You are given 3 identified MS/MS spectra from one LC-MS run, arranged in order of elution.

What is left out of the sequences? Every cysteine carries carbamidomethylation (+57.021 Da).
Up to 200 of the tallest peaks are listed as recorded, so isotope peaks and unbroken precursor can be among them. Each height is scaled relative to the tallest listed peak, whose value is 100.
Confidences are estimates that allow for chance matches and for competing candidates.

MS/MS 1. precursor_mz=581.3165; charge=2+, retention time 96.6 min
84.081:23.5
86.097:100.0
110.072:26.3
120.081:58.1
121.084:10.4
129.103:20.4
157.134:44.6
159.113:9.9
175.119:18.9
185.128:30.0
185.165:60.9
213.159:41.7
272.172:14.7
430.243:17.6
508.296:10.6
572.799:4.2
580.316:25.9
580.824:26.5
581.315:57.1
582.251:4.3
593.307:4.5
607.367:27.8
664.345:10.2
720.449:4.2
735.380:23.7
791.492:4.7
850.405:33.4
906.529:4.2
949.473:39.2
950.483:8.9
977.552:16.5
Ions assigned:
ion	m/z
immonium L/I	86.10
y1	175.12
a2	185.17
b2	213.16
y4	430.24
p-NH3++	572.80
p++	581.32
y5	593.31
y6	664.35
y7	735.38
y8	850.41
y9	949.47
y9 iso1	950.48
Peptide: LVVDAAYPSAR
Confidence: 0.99
Competing matches: n/a
Modified residues: none | Calculated monoisotopic mass: 1160.6190 Da | Protein's organism: Pseudomonas putida

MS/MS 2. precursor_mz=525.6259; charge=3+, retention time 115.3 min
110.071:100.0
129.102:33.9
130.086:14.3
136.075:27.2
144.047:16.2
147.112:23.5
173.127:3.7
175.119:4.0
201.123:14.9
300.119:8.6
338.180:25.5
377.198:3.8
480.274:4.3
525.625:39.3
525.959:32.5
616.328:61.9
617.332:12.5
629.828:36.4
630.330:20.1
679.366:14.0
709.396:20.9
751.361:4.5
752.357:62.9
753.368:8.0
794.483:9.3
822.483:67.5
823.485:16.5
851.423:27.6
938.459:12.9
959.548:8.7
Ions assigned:
ion	m/z
immonium H	110.07
y1-H2O	129.10
y1-NH3	130.09
y1	147.11
y2-NH3	201.12
internal PSD	300.12
y7++	377.20
b9++	480.27
p+++	525.63
p+++ iso1	525.96
y6	616.33
y6 iso1	617.33
b12++	629.83
b12++ iso1	630.33
b13++	679.37
b7	709.40
a8	794.48
b8	822.48
b8 iso1	823.49
b9	959.55
Peptide: [Gln->pyro-Glu]-QLRGASLLHPSDVAK
Confidence: 0.90
Competing matches: n/a
Modified residues: cyclisation to pyroglutamate on the N-terminus | Calculated monoisotopic mass: 1573.8576 Da | Protein's organism: Pseudomonas putida

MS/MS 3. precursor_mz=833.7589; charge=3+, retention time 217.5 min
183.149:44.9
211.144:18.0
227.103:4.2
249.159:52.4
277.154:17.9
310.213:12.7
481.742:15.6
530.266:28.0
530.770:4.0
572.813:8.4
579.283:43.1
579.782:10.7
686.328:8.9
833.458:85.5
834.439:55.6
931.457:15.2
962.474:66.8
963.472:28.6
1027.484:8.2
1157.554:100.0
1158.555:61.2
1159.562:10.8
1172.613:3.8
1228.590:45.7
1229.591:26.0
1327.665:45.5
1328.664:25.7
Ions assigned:
ion	m/z
internal PI-CO	183.15
internal PI	211.14
internal PE	227.10
a2	249.16
b2	277.15
internal PIV	310.21
b8++	481.74
b9++	530.27
b9++ iso1	530.77
y9++	579.28
y9++ iso1	579.78
y7	931.46
b8	962.47
b8 iso1	963.47
y9	1157.55
y9 iso1	1158.56
y9 iso2	1159.56
b10	1172.61
y10	1228.59
y10 iso1	1229.59
y11	1327.67
y11 iso1	1328.66
Peptide: LYADKGWQPIVAPEMEFYLTK
Confidence: 0.90
Competing matches: n/a
Modified residues: none | Calculated monoisotopic mass: 2498.2556 Da

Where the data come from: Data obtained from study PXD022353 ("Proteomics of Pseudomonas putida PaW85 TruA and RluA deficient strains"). The sample derives from Pseudomonas putida KT2440. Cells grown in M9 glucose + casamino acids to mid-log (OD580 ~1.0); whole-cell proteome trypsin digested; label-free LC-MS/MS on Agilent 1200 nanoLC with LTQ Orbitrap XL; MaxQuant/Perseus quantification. Sample conditions: strain: PaW85 (KT2440 isogenic); material: whole cells; genotype: rluA deletion; medium: M9 glucose + casamino acids; time: mid-log phase. Digestion was done with trypsin. Instrument used: LTQ Orbitrap XL.